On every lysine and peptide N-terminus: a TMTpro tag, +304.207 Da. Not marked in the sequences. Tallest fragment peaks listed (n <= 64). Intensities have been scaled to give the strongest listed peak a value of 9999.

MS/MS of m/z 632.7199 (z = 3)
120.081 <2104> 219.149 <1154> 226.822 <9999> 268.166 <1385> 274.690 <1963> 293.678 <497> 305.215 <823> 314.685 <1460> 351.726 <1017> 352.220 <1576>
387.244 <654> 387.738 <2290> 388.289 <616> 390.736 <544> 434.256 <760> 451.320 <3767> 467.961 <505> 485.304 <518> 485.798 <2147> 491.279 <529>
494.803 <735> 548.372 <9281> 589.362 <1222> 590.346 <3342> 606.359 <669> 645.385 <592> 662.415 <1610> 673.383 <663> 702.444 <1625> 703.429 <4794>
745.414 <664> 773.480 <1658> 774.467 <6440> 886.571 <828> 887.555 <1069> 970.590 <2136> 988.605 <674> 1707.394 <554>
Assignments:
120.081: Imm-F
274.690: y2^2
305.215: whole tag
434.256: b1
451.320: y1
491.279: b2
548.372: y2
590.346: b3
645.385: y3-17
662.415: y3
703.429: b4
774.467: b5
887.555: b6
970.590: b7-18
988.605: b7
Possible sequences:
  Q[Deamidated]GVLALTFVNPK 99%
Modifications: deamidation on Q1; Formula: C76[13C]14H148N16[15N]4O23; Share of listed intensity explained: 55%; Bond coverage: 10 of 11; Protein match: Aconitate hydratase A (leuC, Q6MJJ3); Location: 676-687; Measured neutral mass: 1895.138 Da; Stretches of unproven order: F8-V9

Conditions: Proteins were cut into peptides with trypsin. Note that the instrument was Orbitrap Fusion Lumos.